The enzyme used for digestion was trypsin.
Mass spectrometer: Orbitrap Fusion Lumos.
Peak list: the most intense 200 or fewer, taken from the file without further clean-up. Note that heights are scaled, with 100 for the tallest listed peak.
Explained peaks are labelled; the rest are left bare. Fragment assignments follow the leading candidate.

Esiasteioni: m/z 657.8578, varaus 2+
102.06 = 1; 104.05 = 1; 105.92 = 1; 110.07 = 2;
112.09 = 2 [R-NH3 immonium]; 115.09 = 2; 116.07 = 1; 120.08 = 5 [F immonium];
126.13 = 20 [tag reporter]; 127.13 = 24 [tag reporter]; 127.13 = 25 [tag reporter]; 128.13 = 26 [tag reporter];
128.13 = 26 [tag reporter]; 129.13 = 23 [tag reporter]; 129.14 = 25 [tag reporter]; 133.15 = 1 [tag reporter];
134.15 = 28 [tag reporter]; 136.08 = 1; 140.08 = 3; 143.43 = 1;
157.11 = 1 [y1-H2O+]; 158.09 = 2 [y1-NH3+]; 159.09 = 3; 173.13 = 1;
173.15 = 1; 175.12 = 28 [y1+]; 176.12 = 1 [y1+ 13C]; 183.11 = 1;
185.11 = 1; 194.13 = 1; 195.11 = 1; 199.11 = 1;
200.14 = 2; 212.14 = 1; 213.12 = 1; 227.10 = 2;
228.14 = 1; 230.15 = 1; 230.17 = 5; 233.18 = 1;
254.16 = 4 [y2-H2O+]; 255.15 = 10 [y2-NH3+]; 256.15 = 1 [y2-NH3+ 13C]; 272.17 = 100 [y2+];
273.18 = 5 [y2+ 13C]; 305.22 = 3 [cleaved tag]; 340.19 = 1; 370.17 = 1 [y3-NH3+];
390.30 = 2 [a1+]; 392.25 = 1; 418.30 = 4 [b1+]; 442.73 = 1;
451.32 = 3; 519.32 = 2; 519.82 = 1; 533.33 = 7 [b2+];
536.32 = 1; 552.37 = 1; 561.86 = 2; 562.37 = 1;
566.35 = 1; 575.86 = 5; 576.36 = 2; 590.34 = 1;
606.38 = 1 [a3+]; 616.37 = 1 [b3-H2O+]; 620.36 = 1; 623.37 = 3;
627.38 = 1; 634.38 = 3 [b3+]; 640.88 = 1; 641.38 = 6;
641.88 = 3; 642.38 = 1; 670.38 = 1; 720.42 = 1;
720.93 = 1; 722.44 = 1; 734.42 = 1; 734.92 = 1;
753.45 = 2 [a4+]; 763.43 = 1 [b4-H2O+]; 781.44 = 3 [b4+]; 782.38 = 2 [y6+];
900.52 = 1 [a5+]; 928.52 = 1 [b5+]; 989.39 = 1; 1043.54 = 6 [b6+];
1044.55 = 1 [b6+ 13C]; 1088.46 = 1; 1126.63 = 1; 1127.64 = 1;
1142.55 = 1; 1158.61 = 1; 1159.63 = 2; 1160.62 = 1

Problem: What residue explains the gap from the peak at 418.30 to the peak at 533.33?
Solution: gap=115.03; residue=aspartate (D); residue mass=115.03

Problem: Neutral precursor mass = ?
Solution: Computed: 1313.701 Da. Method: (m/z − 1.00728) × 2.

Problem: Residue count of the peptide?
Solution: Its length is 8 residues.

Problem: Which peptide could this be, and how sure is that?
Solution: (tmtpro)-LDTFFDPR (99%)

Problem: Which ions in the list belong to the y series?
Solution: y1, y2 and y6.

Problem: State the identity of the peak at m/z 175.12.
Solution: That's y1+ at m/z 175.12, in other words the last residue (R), charge 1+.